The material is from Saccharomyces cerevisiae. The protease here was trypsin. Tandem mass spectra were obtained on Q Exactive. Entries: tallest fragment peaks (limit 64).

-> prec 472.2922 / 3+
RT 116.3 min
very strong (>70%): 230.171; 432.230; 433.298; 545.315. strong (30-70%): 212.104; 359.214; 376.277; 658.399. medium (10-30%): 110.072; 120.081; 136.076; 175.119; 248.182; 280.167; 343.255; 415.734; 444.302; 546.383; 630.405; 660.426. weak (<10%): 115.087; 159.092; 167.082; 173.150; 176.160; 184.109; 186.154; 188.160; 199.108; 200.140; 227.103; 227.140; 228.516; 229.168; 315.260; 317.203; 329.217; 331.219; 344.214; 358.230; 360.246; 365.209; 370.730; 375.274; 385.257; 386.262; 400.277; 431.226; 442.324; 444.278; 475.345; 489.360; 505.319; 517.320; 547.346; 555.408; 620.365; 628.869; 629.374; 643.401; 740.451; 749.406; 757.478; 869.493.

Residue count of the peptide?
A total of 9 residues.

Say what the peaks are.
184.109  PN-CO internal
212.104  PN internal
230.171  cleaved tag
317.203  b1
370.730  y5-NH3++
376.277  y1
432.230  b2
433.298  y2
517.320  a3
545.315  b3
546.383  y3
630.405  a4
643.401  y4-NH3
658.399  b4
660.426  y4
740.451  y5-NH3
757.478  y5
869.493  b6

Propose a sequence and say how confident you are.
[TMT6plex]-SDLLPNIGK[TMT6plex]
P(correct): 0.99

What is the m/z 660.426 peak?
m/z 660.426 is identified as y4, representing the last 4 residues (NIGK), charge 1+.

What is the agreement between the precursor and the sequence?
Computed m/z 472.2938, giving -3.5 ppm error.

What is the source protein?
V-type proton ATPase subunit d (VMA6, P32366), residues 239 to 247.